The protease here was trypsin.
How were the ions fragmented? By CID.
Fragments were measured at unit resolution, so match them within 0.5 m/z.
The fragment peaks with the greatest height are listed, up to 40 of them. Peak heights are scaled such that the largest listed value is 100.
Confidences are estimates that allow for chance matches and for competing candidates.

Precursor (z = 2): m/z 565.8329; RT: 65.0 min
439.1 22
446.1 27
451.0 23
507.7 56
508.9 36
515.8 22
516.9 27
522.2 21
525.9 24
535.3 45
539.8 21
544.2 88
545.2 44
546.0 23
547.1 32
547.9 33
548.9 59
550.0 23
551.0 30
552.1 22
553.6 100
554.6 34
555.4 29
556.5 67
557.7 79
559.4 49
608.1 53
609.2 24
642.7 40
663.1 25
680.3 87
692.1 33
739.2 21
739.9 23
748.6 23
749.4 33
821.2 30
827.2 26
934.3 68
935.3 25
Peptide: PVLEFVSALR - confident
Modified residues: none
Mass error: +1.5 ppm
Bond coverage: 4 of 9
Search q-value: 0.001
Measured neutral mass: 1129.651 Da
Stretches of unproven order: P1-V2, F5-V6, S7-R10
Labelled peaks:
439.1 22 b4
446.1 27 y4
451.0 23 unassigned
507.7 56 unassigned
508.9 36 unassigned
515.8 22 unassigned
516.9 27 unassigned
522.2 21 unassigned
525.9 24 unassigned
535.3 45 unassigned
539.8 21 unassigned
544.2 88 unassigned
545.2 44 unassigned
546.0 23 unassigned
547.1 32 unassigned
547.9 33 unassigned
548.9 59 unassigned
550.0 23 unassigned
551.0 30 unassigned
552.1 22 unassigned
553.6 100 unassigned
554.6 34 unassigned
555.4 29 unassigned
556.5 67 p-H2O++
557.7 79 unassigned
559.4 49 unassigned
608.1 53 unassigned
609.2 24 unassigned
642.7 40 unassigned
663.1 25 unassigned
680.3 87 unassigned
692.1 33 y6
739.2 21 unassigned
739.9 23 unassigned
748.6 23 unassigned
749.4 33 unassigned
821.2 30 y7
827.2 26 unassigned
934.3 68 y8
935.3 25 y8 isotope